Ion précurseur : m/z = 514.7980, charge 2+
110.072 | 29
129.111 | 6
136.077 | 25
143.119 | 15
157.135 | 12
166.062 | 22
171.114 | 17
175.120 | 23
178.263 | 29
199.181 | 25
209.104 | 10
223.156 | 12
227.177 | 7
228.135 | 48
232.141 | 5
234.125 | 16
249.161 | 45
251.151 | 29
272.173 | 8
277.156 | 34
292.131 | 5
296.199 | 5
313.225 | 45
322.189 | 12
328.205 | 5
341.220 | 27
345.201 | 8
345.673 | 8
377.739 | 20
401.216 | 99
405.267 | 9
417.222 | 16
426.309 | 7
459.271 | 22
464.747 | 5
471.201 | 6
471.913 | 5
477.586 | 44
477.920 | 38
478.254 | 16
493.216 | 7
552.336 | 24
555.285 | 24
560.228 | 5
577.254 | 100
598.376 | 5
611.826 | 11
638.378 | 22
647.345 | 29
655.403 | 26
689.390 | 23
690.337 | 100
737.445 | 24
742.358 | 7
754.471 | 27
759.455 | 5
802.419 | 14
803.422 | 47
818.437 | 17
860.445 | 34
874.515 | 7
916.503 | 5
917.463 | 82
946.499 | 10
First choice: LLNSLQNAR
Confidence: 0.80
Other contenders: anything else 0.20
Peak identities:
175.12: y1
199.18: a2
227.18: b2
313.23: a3
341.22: b3
802.42: y7

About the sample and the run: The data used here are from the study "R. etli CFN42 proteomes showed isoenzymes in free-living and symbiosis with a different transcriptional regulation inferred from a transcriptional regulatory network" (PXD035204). Sample origin: Rhizobium etli CFN 42. Sample details: strain: CFN42; material: bacteroids from root nodules; setting: symbiosis with Phaseolus vulgaris; time: 18 days post-inoculation. Proteolysis was carried out with trypsin. Note that the data were acquired on LTQ with HCD fragmentation.